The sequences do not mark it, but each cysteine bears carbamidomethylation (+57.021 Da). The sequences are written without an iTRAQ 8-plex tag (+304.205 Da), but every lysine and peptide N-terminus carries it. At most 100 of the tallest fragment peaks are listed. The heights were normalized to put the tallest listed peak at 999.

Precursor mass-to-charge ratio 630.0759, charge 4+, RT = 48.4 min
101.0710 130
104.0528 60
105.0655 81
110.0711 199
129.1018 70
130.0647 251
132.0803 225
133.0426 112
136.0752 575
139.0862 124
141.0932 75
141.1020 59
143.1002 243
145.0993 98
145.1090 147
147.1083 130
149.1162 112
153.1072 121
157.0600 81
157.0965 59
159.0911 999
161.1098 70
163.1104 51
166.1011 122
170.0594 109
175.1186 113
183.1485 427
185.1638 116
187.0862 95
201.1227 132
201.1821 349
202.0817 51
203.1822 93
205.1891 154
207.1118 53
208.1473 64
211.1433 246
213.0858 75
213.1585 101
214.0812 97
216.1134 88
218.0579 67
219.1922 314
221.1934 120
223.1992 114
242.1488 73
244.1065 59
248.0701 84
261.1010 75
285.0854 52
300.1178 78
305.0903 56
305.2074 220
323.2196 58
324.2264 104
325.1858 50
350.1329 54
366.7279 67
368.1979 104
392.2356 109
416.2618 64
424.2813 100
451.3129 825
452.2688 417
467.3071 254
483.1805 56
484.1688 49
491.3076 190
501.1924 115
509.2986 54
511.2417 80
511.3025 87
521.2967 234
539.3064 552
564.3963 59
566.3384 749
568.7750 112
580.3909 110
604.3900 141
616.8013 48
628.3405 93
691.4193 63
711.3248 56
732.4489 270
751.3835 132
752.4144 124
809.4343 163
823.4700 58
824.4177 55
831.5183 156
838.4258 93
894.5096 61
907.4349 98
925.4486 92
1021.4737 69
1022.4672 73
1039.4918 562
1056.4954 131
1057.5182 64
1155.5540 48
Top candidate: FSPN[Deamidated]SSNPIIVSCGWDK
Confidence: very high
Modifications: deamidation on N4
Intensity explained: 37%
Bond coverage: 10 of 16
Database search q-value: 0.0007
Neutral mass: 2516.274 Da
Order taken from the database: F1-S2, P3-N4, P8-I10, S12-C13
Identified fragments: {"133.0426": "imm(C(cam))", "159.0911": "imm(W)", "300.1178": "internal SPN[Deamidated]", "305.0903": "internal SCG", "305.2074": "whole tag", "324.2264": "internal PII", "325.1858": "internal NPI", "368.1979": "y3-NH3^2+", "424.2813": "a1", "451.3129": "y1", "521.2967": "b2-H2O", "539.3064": "b2", "566.3384": "y2", "751.3835": "b4", "752.4144": "y3", "809.4343": "y4", "907.4349": "b6-H2O", "925.4486": "b6", "1021.4737": "b7-H2O", "1022.4672": "b7-NH3", "1039.4918": "b7", "1056.4954": "y6", "1155.5540": "y7"}

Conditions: For digestion, trypsin was used. Analysis was carried out on Q Exactive.